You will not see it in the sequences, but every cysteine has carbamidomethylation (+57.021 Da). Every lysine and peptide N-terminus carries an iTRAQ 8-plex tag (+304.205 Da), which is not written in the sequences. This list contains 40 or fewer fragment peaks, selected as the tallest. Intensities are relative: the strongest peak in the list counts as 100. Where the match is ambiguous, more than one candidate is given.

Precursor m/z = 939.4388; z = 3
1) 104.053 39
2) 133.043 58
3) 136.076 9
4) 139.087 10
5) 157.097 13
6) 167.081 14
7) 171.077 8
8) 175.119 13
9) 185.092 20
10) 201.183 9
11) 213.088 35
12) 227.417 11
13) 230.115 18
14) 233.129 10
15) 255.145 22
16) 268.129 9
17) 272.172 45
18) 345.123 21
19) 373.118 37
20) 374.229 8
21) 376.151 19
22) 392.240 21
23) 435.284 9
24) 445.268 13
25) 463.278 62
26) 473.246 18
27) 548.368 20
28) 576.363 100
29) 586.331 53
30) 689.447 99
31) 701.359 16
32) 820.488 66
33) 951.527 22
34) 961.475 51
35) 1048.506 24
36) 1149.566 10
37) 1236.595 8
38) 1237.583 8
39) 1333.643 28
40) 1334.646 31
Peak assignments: 576.363 -> b3 | 689.447 -> b4 | 820.488 -> b5 | 463.278 -> b2 | 133.043 -> C(cam) immonium | 586.331 -> y5 | 961.475 -> y8 | 272.172 -> y2 | 104.053 -> M immonium | 373.118 -> internal CPD | 213.088 -> internal PD | 1334.646 -> y12 isotope | 1333.643 -> y12 | 1048.506 -> y9 | 255.145 -> y2-NH3 | 951.527 -> b6 | 345.123 -> internal CPS | 392.240 -> b1 | 185.092 -> internal PS | 548.368 -> a3 | 376.151 -> internal PYD | 473.246 -> y4 | 701.359 -> y6 | 167.081 -> internal PS-H2O | 445.268 -> b2-H2O | 157.097 -> internal PS-CO | 175.119 -> y1 | 1149.566 -> y10 | 435.284 -> a2 | 136.076 -> Y immonium | 1236.595 -> y11
What it could be:
- SAIIMMCPDCPSTSPYDLSNPR (prob. 99%)
Modified residues: only the fixed ones; Formula: C111[13C]7H190N31[15N]O39S4; Calculated monoisotopic mass: 2815.2956 Da; Share of listed intensity explained: 92%; Observed mass: 2815.295 Da; Order not shown by the fragments: C7-C10, P15-Y16, S19-N20

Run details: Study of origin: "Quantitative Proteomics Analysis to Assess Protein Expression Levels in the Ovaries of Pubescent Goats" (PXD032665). Organism(s): Capra hircus. Recorded for this sample: strain: Anhui white goat; material: ovary; itraq mix: prepubertal and pubertal ovaries. Digestion: trypsin. Acquired on Q Exactive HF.